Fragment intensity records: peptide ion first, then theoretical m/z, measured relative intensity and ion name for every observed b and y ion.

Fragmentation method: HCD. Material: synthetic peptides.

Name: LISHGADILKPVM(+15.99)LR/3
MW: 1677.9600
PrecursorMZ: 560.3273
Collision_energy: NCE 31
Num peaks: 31
175.119 5 y1
227.175 13 b2
288.203 1 y2
314.207 3 b3
316.183 26 y5(2+)
347.680 1 b7(2+)
380.231 12 y6(2+)
435.238 3 y3
436.773 1 y7(2+)
451.266 4 b4
493.315 6 y8(2+)
508.288 2 b5
534.307 5 y4
573.338 1 b11(2+)
579.325 4 b6
586.347 2 y10(2+)
614.858 27 y11(2+)
631.360 100 y5
683.387 18 y12(2+)
694.352 44 b7
726.903 78 y13(2+)
759.455 15 y6
783.445 6 y14(2+)
807.436 31 b8
872.539 7 y7
920.520 21 b9
985.623 2 y8
1048.615 3 b10
1100.650 2 y9
1171.687 2 y10
1228.708 4 y11

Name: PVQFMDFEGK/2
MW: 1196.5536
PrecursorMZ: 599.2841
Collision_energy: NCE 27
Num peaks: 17
147.113 4 y1
197.128 70 b2
204.134 28 y2
325.187 50 b3
333.177 6 y3
472.255 10 b4
480.245 22 y4
501.223 8 y8(2+)
550.758 2 y9(2+)
595.272 20 y5
603.296 4 b5
718.323 10 b6
726.313 28 y6
873.381 76 y7
994.434 6 b8
1001.440 100 y8
1100.508 30 y9

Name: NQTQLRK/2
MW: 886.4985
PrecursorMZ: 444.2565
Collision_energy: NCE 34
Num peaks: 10
147.113 11 y1
243.109 21 b2
303.214 10 y2
323.206 4 y5(2+)
344.156 3 b3
387.235 4 y6(2+)
544.357 30 y4
645.404 100 y5
741.400 2 b6
773.463 8 y6

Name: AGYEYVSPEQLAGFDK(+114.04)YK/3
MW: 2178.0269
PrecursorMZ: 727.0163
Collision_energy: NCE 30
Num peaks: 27
129.066 6 b2
147.113 11 y1
292.129 26 b3
310.176 11 y2
407.708 6 y5(2+)
421.172 14 b4
436.219 5 y6(2+)
528.280 5 y8(2+)
552.314 17 y3
584.235 14 b5
667.341 29 y4
683.304 20 b6
705.357 65 y11(2+)
748.873 48 y12(2+)
770.336 12 b7
798.407 9 y13(2+)
814.409 20 y5
871.431 98 y6
879.938 7 y14(2+)
942.468 100 y7
944.460 9 y15(2+)
996.431 5 b9
1055.552 36 y8
1124.490 11 b10
1183.611 10 y9
1409.706 12 y11
1496.738 8 y12

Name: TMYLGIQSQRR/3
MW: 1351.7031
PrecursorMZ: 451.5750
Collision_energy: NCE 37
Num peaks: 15
175.119 38 y1
233.095 18 b2
273.659 1 y4(2+)
331.220 1 y2
337.688 4 y5(2+)
394.230 7 y6(2+)
396.159 1 b3
422.741 44 y7(2+)
459.279 2 y3
479.283 59 y8(2+)
546.311 5 y4
560.815 100 y9(2+)
626.335 15 y10(2+)
674.369 5 y5
844.475 8 y7

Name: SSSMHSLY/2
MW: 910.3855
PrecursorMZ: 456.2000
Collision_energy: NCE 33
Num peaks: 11
175.071 38 b2
182.081 100 y1
265.605 3 b5(2+)
295.165 4 y2
519.256 24 y4
530.203 27 b5
617.235 27 b6
650.297 7 y5
730.319 6 b7
737.329 19 y6
824.361 10 y7

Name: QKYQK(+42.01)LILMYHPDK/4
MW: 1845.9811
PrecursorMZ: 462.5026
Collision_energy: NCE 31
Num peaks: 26
147.113 23 y1
220.443 1 y5(3+)
240.134 18 b5(3+)
248.629 5 y4(2+)
262.140 14 y2
330.161 5 y5(2+)
353.218 4 b8(3+)
359.193 100 y3
359.698 4 b5(2+)
395.681 13 y6(2+)
416.240 2 b6(2+)
420.224 12 b3
433.909 2 y10(3+)
452.223 29 y7(2+)
496.251 24 y4
508.765 16 y8(2+)
548.283 46 b4
565.307 12 y9(2+)
650.360 2 y10(2+)
659.315 52 y5
718.388 2 b5
790.355 88 y6
831.472 1 b6
903.439 67 y7
1016.523 12 y8
1129.607 2 y9

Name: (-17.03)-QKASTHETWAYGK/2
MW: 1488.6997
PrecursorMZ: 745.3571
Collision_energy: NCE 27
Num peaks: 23
147.113 27 y1
204.134 100 y2
240.134 16 b2
311.171 14 b3
367.198 85 y3
398.203 15 b4
438.235 36 y4
499.251 14 b5
590.275 30 y10(2+)
624.314 19 y5
625.794 32 y11(2+)
636.310 29 b6
725.362 36 y6
765.353 24 b7
854.404 46 y7
866.400 21 b8
991.463 55 y8
1052.480 18 b9
1092.511 21 y9
1123.517 58 b10
1179.543 17 y10
1250.580 12 y11
1286.580 69 b11

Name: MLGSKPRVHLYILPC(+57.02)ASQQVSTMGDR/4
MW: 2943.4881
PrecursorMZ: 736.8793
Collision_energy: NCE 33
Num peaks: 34
175.119 36 y1
245.132 12 b2
290.146 3 y2
302.153 3 b3
347.167 14 y3
389.185 3 b4
428.241 3 b11(3+)
465.936 3 b12(3+)
478.208 15 y4
503.631 3 b13(3+)
517.280 3 b5
560.326 17 b10(2+)
579.255 20 y5
590.275 3 y11(2+)
641.858 47 b11(2+)
642.015 4 b17(3+)
666.288 100 y6
698.400 82 b12(2+)
754.942 87 b13(2+)
760.410 4 b20(3+)
765.356 57 y7
803.469 3 b14(2+)
869.503 4 b8
883.484 11 b15(2+)
893.415 33 y8
919.002 7 b16(2+)
962.518 6 b17(2+)
1021.473 15 y9
1026.548 3 b18(2+)
1108.505 9 y10
1179.542 3 y11
1282.709 5 b11
1395.793 9 b12
1508.877 14 b13